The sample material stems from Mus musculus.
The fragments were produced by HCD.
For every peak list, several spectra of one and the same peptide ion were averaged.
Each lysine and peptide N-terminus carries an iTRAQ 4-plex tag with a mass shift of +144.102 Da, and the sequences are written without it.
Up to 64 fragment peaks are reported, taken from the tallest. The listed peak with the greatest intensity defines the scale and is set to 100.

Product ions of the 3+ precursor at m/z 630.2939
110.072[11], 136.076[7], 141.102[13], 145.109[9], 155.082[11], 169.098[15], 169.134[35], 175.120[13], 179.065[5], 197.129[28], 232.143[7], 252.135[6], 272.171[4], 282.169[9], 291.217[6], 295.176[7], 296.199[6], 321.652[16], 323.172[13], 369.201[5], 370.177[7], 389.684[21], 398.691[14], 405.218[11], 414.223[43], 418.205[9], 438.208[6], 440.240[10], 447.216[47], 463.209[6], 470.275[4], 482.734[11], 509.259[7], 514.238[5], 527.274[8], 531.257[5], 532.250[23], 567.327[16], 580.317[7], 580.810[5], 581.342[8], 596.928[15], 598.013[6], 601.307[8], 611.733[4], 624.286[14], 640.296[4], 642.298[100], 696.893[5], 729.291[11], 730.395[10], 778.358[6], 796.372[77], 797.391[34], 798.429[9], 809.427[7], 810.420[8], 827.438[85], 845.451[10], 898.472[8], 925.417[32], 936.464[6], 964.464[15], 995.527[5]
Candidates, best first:
  HSASDPGPAPVVNSSS[Phospho]R (0.35)
  HSASDPGPAPVVNS[Phospho]SSR (0.35)
  HSASDPGPAPVVNSS[Phospho]SR (0.25)
The doubt is over which residue is modified.
From protein: Transport and Golgi organization protein 1 homolog (Mia3, Q8BI84)
Taxon: Mus musculus
Marked peaks, taking the likeliest candidate:
642.298: b5
827.438: y8-H3PO4
796.372: b7
447.216: b8²⁺
414.223: y8-H3PO4²⁺
169.134: int. PV-CO
925.417: y8
197.129: int. PV
532.250: y5-H3PO4
389.684: b7-H2O²⁺
321.652: b5²⁺
169.098: int. PA
964.464: b9
398.691: b7²⁺
175.120: y1
141.102: int. PA-CO
323.172: int. PGPA
155.082: int. PG
482.734: b9²⁺
110.072: imm. H
729.291: y6
440.240: b3
145.109: tag ion
418.205: y4-H3PO4
282.169: b1
527.274: b4
898.472: y9-H3PO4
509.259: b4-H2O
370.177: b6²⁺
252.135: int. PGP
438.208: b8-H2O²⁺
936.464: a9
296.199: int. PVV
463.209: y8²⁺
778.358: b7-H2O
531.257: b10²⁺
995.527: y10-H3PO4
369.201: b2